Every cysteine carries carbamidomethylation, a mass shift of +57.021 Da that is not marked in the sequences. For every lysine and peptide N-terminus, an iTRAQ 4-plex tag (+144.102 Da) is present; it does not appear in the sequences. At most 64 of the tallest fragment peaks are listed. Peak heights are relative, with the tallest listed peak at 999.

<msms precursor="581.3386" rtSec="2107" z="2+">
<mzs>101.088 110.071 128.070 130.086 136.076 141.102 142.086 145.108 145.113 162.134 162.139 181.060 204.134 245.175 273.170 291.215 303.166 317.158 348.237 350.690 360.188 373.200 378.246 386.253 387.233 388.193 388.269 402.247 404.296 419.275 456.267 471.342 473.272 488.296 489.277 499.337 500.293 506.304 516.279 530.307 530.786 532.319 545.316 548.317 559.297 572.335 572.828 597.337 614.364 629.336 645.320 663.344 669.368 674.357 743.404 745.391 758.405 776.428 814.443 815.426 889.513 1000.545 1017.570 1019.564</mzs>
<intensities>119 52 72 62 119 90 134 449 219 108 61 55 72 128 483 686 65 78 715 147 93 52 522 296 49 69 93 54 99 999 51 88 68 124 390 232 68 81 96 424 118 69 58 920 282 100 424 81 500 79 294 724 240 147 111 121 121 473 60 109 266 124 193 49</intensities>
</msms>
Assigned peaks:
m/z 291.215: y1 +K
m/z 348.237: y2 +G
m/z 419.275: y3 +A
m/z 548.317: y4 +E
m/z 663.344: y5 +D
m/z 776.428: y6 +L
m/z 889.513: y7 +I
m/z 273.170: b1 +Q
m/z 386.253: b2 +I
m/z 499.337: b3 +L
m/z 614.364: b4 +D
m/z 743.404: b5 +E
m/z 814.443: b6 +A
m/z 402.247: y3-NH3
m/z 530.307: y4-H2O
m/z 597.337: b4-NH3
m/z 245.175: a1
m/z 471.342: a3
m/z 572.335: p-H2O++
m/z 572.828: p-NH3++
m/z 145.108: intact tag
Peptide: QILDEAGK
Confidence: 99%
Mods: only the fixed ones
Molecular formula: C45[13C]6H88N12[15N]2O16
Calculated monoisotopic mass: 1160.6645 Da
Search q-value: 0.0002
Source protein: Vinculin (VCL, P18206)
Protein positions: 301-308
Observed mass: 1160.663 Da

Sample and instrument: The biological material was derived from Homo sapiens. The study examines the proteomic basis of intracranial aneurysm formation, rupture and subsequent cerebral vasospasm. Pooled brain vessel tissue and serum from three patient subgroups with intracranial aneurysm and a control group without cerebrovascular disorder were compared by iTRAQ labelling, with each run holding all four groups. Experimental condition: material: brain vessel tissue; groups in itraq mix: control and three intracranial aneurysm subgroups (pooled). Protein cleavage by trypsin. The fragmentation method was HCD, and the measurements were made on LTQ Orbitrap.